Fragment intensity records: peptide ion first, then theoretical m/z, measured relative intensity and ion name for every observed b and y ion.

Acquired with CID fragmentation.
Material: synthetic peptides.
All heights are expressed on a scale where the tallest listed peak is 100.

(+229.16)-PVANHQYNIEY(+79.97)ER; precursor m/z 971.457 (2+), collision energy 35
[304.162, 7] <y(2)>
[327.223, 5] <b(1)>
[426.291, 46] <b(2)>
[452.184, 2] <y(6)²⁺>
[497.328, 47] <b(3)>
[520.280, 4] <b(7)²⁺>
[547.191, 50] <y(3)>
[577.301, 18] <b(8)²⁺>
[611.371, 74] <b(4)>
[633.843, 20] <b(9)²⁺>
[666.274, 8] <y(9)²⁺>
[676.234, 41] <y(4)>
[698.365, 23] <b(10)²⁺>
[723.296, 4] <y(10)²⁺>
[748.430, 83] <b(5)>
[758.814, 11] <y(11)²⁺>
[789.318, 34] <y(5)>
[808.349, 6] <y(12)²⁺>
[819.879, 10] <b(11)²⁺>
[876.489, 99] <b(6)>
[884.401, 63] <b(12)²⁺>
[903.361, 100] <y(6)>
[1039.552, 50] <b(7)>
[1066.424, 86] <y(7)>
[1153.595, 46] <b(8)>
[1194.483, 7] <y(8)>
[1266.679, 77] <b(9)>
[1331.542, 70] <y(9)>
[1395.722, 66] <b(10)>
[1445.585, 36] <y(10)>
[1516.622, 35] <y(11)>
[1615.690, 18] <y(12)>
[1638.751, 9] <b(11)>
[1767.794, 38] <b(12)>

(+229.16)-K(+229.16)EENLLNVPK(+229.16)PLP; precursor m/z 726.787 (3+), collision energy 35
[326.207, 1] <y(3)>
[358.739, 3] <b(2)²⁺>
[390.763, 3] <y(5)²⁺>
[423.260, 10] <b(3)²⁺>
[440.297, 2] <y(6)²⁺>
[480.282, 13] <b(4)²⁺>
[536.824, 24] <b(5)²⁺>
[587.428, 6] <b(1)>
[593.366, 22] <b(6)²⁺>
[610.402, 1] <y(9)²⁺>
[650.387, 71] <b(7)²⁺>
[667.424, 2] <y(10)²⁺>
[683.465, 9] <y(4)>
[699.922, 100] <b(8)²⁺>
[716.471, 1] <b(2)>
[748.448, 1] <b(9)²⁺>
[780.518, 58] <y(5)>
[845.513, 2] <b(3)>
[879.586, 6] <y(6)>
[927.077, 19] <b(10)²⁺>
[959.556, 3] <b(4)>
[975.603, 2] <b(11)²⁺>
[993.629, 9] <y(7)>
[1032.145, 2] <b(12)²⁺>
[1072.640, 2] <b(5)>
[1106.714, 2] <y(8)>
[1185.724, 2] <b(6)>
[1299.767, 2] <b(7)>
[1398.836, 4] <b(8)>

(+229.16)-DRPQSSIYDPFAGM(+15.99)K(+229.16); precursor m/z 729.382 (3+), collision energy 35
[345.197, 1] <b(1)>
[376.276, 3] <y(1)>
[448.249, 6] <y(6)²⁺>
[450.740, 1] <b(6)²⁺>
[507.283, 3] <b(7)²⁺>
[523.311, 1] <y(2)>
[580.333, 8] <y(3)>
[587.294, 4] <y(8)²⁺>
[588.814, 4] <b(8)²⁺>
[598.351, 1] <b(3)>
[646.328, 100] <b(9)²⁺>
[651.370, 7] <y(4)>
[694.854, 2] <b(10)²⁺>
[768.388, 8] <b(11)²⁺>
[798.438, 2] <y(5)>
[803.907, 7] <b(12)²⁺>
[832.418, 11] <b(13)²⁺>
[895.491, 36] <y(6)>
[921.474, 1] <y(14)²⁺>
[1010.518, 1] <y(7)>
[1013.558, 1] <b(7)>
[1176.621, 1] <b(8)>
[1291.648, 4] <b(9)>